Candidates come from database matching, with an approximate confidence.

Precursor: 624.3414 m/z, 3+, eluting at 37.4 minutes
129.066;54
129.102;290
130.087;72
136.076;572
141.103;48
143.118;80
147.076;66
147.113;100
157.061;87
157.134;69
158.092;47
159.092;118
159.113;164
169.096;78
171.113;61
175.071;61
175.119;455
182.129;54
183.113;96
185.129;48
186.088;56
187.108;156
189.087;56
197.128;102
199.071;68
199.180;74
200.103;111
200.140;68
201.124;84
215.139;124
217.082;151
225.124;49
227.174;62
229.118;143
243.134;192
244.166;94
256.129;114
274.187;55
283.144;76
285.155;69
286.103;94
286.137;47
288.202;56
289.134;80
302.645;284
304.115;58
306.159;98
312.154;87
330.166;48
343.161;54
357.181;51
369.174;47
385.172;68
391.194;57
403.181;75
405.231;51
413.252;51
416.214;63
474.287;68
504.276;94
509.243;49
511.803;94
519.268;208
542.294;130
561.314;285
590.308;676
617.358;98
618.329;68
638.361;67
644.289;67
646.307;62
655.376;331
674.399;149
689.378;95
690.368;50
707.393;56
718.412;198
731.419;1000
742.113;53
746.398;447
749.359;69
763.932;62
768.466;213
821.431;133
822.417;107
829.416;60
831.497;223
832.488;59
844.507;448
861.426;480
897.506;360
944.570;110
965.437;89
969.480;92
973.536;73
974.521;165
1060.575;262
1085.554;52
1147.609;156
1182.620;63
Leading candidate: KANVEILEIDGVANVMR, very high
Modifications: none
Elemental formula: C80H139N23O26S
Monoisotopic mass: 1869.9982 Da
Matched intensity: 30%
Backbone bonds with an ion: 14 of 16
Measured neutral mass: 1870.002 Da
Order taken from the database: K1-A2, N3-V4
Fragment matches: y1+ at 175.119; y2+ at 306.159; y3+ at 405.231; y4+ at 519.268; y5+ at 590.308; y6+ at 689.378; y7+ at 746.398; y8+ at 861.426; b2+ at 200.140; b4+ at 413.252; b5+ at 542.294; b6+ at 655.376; b7+ at 768.466; b8+ at 897.506; y1-NH3+ at 158.092; y2-NH3+ at 289.134; b2-H2O+ at 182.129; b2-NH3+ at 183.113; int. ANV at 285.155; int. NVE at 343.161

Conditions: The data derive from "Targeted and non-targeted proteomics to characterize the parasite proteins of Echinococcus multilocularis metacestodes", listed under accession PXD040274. Sample source (organism): Echinococcus multilocularis. Experimental condition: material: metacestode vesicle tissue; method: nanoLC C18, Q Exactive, data-dependent label-free. Digestion protease: trypsin. Fragmentation was done with HCD.